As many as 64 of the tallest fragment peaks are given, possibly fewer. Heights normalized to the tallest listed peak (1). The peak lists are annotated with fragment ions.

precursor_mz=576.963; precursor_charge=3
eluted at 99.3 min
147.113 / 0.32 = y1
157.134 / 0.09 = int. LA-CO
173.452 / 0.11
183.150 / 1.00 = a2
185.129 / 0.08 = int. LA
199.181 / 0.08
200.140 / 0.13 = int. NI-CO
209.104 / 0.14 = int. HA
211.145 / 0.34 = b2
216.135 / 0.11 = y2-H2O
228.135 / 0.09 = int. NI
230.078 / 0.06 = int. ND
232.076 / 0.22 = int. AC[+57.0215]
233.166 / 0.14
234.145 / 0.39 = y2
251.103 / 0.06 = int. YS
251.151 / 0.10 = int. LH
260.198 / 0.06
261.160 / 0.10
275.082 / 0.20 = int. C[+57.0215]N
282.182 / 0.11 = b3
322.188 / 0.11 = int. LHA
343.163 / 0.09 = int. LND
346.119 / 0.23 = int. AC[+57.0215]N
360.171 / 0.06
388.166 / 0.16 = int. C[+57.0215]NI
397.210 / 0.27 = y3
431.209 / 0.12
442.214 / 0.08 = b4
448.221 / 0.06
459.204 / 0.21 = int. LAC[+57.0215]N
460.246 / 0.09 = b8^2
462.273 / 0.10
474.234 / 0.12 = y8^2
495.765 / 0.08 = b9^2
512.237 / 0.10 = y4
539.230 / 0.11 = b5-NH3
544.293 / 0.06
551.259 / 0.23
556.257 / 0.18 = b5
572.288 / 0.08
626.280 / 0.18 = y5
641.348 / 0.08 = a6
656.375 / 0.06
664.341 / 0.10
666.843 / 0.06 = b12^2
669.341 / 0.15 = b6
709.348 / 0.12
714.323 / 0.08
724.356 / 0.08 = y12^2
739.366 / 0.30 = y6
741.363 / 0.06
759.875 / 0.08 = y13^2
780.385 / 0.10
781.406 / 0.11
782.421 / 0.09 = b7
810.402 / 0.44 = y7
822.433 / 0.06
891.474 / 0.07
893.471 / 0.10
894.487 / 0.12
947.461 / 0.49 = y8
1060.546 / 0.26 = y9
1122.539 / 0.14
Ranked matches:
- PLAC[+57.0215]NILHALNDYSK	tentative, 50%
- PLAC[+57.0215]NILHAINDYSK	tentative, 50%
I/L variants: identical fragment masses.
Measured neutral mass: 1727.867 Da

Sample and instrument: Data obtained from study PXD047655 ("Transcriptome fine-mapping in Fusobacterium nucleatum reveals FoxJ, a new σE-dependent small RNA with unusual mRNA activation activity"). Sample organism: Fusobacterium nucleatum subsp. nucleatum ATCC 23726. Recorded for this sample: strain: ATCC 23726; material: cells; genome: NZ_CP028109.1. Protease used: trypsin. MS2 spectra: HCD, acquired on Orbitrap Fusion.